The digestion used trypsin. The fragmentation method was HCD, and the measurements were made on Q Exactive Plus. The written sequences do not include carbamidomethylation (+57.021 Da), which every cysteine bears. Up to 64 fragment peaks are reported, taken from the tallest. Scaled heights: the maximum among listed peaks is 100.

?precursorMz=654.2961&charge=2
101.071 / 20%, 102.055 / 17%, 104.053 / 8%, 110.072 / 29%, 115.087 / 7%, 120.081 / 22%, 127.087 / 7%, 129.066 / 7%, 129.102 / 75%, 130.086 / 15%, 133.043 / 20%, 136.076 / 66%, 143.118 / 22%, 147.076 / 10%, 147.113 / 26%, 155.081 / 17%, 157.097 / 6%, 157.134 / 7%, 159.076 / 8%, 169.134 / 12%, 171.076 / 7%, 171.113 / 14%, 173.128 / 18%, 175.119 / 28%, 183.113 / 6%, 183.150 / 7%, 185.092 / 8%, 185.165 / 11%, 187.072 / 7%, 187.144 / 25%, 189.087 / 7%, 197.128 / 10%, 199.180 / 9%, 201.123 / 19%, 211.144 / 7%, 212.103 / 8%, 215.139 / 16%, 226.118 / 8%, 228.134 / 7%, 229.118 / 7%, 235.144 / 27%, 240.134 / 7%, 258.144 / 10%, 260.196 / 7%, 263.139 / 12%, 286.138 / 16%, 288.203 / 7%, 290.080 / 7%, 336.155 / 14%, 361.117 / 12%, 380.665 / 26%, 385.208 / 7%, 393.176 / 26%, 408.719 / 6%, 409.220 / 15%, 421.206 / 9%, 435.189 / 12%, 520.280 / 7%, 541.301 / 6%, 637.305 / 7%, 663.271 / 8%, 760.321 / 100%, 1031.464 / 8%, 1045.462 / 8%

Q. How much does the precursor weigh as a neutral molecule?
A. 1306.578 Da, obtained as 2 × (m/z − 1.00728).

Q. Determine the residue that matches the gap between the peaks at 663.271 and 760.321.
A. Here the gap is 97.050, a match for proline (P) with its residue mass of 97.053.

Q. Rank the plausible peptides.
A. VYDGIPPCCAR (0.99)

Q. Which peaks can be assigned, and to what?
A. 133.04 imm(C(cam)) | 136.08 imm(Y) | 175.12 y1 | 235.14 a2 | 263.14 b2 | 286.14 int DGI | 380.67 y6^2 | 435.19 b4 | 663.27 y5 | 760.32 y6 | 1045.46 y9